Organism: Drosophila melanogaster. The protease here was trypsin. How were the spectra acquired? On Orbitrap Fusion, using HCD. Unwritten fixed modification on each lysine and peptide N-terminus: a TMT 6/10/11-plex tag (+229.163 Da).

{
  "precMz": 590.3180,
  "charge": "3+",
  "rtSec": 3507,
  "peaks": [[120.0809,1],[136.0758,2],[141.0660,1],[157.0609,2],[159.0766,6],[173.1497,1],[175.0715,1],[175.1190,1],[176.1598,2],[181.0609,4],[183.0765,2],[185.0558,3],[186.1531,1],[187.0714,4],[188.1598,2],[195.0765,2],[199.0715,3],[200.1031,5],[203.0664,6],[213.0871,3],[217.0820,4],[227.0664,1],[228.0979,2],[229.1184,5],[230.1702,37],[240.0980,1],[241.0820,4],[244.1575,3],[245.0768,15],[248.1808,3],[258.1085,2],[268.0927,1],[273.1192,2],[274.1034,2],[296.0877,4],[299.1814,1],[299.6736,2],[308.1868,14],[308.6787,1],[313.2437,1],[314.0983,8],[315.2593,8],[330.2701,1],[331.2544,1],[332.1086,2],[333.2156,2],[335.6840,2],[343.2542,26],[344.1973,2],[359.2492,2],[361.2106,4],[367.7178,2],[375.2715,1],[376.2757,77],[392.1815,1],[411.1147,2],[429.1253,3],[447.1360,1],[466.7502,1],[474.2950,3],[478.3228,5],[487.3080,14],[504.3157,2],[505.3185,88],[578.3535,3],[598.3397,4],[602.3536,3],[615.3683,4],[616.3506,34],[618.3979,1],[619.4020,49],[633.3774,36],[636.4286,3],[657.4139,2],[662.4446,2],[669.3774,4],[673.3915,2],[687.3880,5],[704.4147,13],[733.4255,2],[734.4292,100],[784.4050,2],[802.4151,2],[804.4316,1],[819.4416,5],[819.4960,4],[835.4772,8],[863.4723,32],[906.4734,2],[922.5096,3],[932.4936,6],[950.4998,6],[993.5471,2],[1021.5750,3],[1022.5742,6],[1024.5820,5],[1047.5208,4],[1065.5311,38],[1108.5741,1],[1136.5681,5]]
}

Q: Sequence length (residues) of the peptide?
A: A total of 11 residues.

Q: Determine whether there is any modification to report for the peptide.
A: Negative.

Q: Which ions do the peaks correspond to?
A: y1 (376.2757); y2 (505.3185); y3 (633.3774); y4 (704.4147); y5 (819.4416); y6 (906.4734); b1 (343.2542); b3 (619.4020); b4 (734.4292); b5 (863.4723); b6 (950.4998); b7 (1065.5311); b8 (1136.5681); y1-NH3 (359.2492); y2-H2O (487.3080); y2-H2O^2 (244.1575); y3-H2O (615.3683); y3-NH3 (616.3506); y3-H2O^2 (308.1868); y3-NH3^2 (308.6787); y4-NH3 (687.3880); y4-NH3^2 (344.1973); y5-NH3 (802.4151); b6-H2O (932.4936); b7-H2O (1047.5208); a1 (315.2593); a2 (478.3228); a5 (835.4772); a6 (922.5096); a8 (1108.5741); internal-DA-CO (159.0766); internal-SD-CO (175.0715); internal-SD-H2O (185.0558); internal-DA (187.0714); internal-ES-H2O (199.0715); internal-AQ (200.1031); internal-SD (203.0664); internal-ES (217.0820); internal-DE-H2O (227.0664); internal-LD (229.1184); internal-QE-H2O (240.0980); internal-DE (245.0768); internal-QE (258.1085); internal-SDA (274.1034); internal-DES-H2O (314.0983); internal-DES (332.1086); internal-YLD (392.1815); internal-DESD (447.1360); Y immonium (136.0758); intact tag (230.1702)

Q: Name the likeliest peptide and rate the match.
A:
1. LYLDESDAQEK, 0.99

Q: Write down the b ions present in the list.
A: b1, b3, b4, b5, b6, b7 and b8.